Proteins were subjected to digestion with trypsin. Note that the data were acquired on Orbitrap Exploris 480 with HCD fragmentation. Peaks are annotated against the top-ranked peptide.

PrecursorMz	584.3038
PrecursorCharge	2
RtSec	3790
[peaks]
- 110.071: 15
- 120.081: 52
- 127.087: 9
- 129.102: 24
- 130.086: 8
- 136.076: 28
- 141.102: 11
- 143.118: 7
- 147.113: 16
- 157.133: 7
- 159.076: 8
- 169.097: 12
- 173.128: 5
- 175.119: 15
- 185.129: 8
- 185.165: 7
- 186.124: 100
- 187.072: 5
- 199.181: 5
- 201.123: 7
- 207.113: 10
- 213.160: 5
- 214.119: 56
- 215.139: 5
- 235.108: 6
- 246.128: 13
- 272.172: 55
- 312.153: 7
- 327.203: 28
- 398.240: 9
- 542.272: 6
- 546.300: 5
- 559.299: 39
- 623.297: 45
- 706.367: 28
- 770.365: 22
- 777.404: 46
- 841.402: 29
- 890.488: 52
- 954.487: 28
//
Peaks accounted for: 175.119 (y1+ +R), 623.297 (y5+), 312.153 (y5++), 770.365 (y6+ +F), 841.402 (y7+ +A), 954.487 (y8+ +L), 214.119 (b2+ +NV), 327.203 (b3+ +L), 398.240 (b4+ +A), 559.299 (y5-CH4SO+), 706.367 (y6-CH4SO+), 777.404 (y7-CH4SO+), 890.488 (y8-CH4SO+), 186.124 (a2+), 157.133 (int. LA-CO), 185.129 (int. LA), 185.165 (int. VL-CO), 213.160 (int. VL), 120.081 (imm. F)
Assignment: NVLAFPGM[Oxidation]FR
Match probability: 90%
Other possibilities: NVLAFP[Oxidation]GMFR (prob. 5%)
Theoretical neutral mass: 1166.5907 Da; Mass error: +2.1 ppm; Matched intensity: 69%; Bond coverage: 5 of 9; Protein match: NAD-dependent malic enzyme (GQ588_06390, A0A857DG73); Residues: 324-333; Species: Dehalobacter restrictus; Measured neutral mass: 1166.593 Da; Peptide ends: one end was not made by the enzyme; Order not fixed by the main ion series: N1-V2, P6-F9